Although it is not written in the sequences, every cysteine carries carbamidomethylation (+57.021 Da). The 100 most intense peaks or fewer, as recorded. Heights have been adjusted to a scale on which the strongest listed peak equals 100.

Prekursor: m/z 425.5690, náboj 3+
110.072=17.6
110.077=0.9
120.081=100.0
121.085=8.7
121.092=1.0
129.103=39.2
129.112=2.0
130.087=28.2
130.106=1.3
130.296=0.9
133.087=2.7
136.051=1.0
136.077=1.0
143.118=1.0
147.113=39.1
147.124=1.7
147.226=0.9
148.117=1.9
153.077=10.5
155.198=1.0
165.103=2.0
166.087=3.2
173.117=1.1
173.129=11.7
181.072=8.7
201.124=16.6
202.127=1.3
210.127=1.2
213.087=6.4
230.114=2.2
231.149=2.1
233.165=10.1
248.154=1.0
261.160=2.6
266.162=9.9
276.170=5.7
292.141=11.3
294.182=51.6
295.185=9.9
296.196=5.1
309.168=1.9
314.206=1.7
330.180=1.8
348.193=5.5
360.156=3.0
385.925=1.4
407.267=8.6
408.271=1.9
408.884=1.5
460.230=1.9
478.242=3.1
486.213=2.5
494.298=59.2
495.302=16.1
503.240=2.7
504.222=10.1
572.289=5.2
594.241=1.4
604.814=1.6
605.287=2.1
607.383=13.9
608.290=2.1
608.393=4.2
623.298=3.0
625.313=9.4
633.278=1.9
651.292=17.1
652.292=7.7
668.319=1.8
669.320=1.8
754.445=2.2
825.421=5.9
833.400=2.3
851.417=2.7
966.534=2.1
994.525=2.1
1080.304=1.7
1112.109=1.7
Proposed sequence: [+43.0058]-HKPDFISLFK
Certainty: very strong, 99%
Elemental formula: C61H91N15O15 | Theoretical neutral mass: 1273.6819 Da | Mass error: +2.6 ppm | Source protein: Nuclear pore complex protein Nup205 (NUP205, Q92621) | Organism: Homo sapiens | Observed mass: 1273.685 Da | Stretches of unproven order: P3-D4
Peak assignments: 110.072 = Imm-H | 120.081 = Imm-F | 121.085 = Imm-F+i | 129.103 = y1-H2O | 130.087 = y1-NH3 | 130.106 = y1-H2O+i | 147.113 = y1 | 148.117 = y1+i | 153.077 = a1 | 173.129 = int. IS-CO | 181.072 = b1 | 201.124 = int. IS | 202.127 = int. IS+i | 213.087 = int. PD | 233.165 = int. FI-CO | 261.160 = int. FI | 276.170 = y2-H2O | 292.141 = b2-NH3 | 294.182 = y2 | 295.185 = y2+i | 296.196 = int. ISL-H2O | 309.168 = b2 | 314.206 = int. ISL | 330.180 = int. FIS-H2O | 348.193 = int. FIS | 360.156 = int. PDF | 407.267 = y3 | 408.271 = y3+i | 494.298 = y4 | 495.302 = y4+i | 503.240 = b4-H2O | 504.222 = b4-NH3 | 607.383 = y5 | 651.292 = b5-NH3 | 652.292 = b5-NH3+i | 668.319 = b5 | 754.445 = y6 | 966.534 = y8

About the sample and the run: Source organism: Homo sapiens. Conditions of this sample: strain: HEK293T; material: cells; method: Q Exactive, data-dependent MS/MS. Cleaved with trypsin. The spectra were recorded with HCD fragmentation.